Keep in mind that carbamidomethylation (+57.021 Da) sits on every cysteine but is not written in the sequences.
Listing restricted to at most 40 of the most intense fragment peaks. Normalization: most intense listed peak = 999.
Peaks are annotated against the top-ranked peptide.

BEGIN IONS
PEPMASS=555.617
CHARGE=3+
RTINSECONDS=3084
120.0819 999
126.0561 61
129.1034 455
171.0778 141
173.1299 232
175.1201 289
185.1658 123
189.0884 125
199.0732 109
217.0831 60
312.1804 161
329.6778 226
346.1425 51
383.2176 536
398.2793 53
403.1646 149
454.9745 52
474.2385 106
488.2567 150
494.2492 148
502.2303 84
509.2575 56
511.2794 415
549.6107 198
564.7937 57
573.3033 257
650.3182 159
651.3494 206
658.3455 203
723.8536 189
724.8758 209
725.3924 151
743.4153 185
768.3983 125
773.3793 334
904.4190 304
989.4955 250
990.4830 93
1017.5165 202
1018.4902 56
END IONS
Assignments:
y(1)+ 175.1201
y(2)+ 312.1804
y(3)+ 383.2176
y(4)+ 511.2794
y(5)+ 658.3455
y(5)++ 329.6778
y(6)+ 773.3793
y(7)+ 904.4190
y(8)+ 1017.5165
y(8)++ 509.2575
y(9)++ 573.3033
y(11)++ 651.3494
y(12)++ 724.8758
y(13)++ 768.3983
b(2)+ 217.0831
y(4)-NH3+ 494.2492
y(9)-NH3++ 564.7937
b(2)-H2O+ 199.0732
b(3)-H2O+ 346.1425
b(4)-H2O+ 403.1646
b(5)-H2O+ 502.2303
b(7)-H2O+ 743.4153
b(9)-H2O+ 989.4955
a(2)+ 189.0884
precursor-H2O+++ 549.6107
GVKL internal 398.2793
KLMD internal 488.2567
F immonium 120.0819
Potential peptides:
#1 ESFGVKLMDFQAHR	99%
Mods: none
Elemental formula: C74H113N21O21S
Matched intensity: 77%
Backbone bonds with an ion: 12 of 13
From protein: Rho GTPase-activating protein 17 (ARHGAP17, Q68EM7)
Protein's organism: Homo sapiens

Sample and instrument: Sample organism: Homo sapiens. Proteolysis was carried out with trypsin. MS/MS fragmentation: HCD.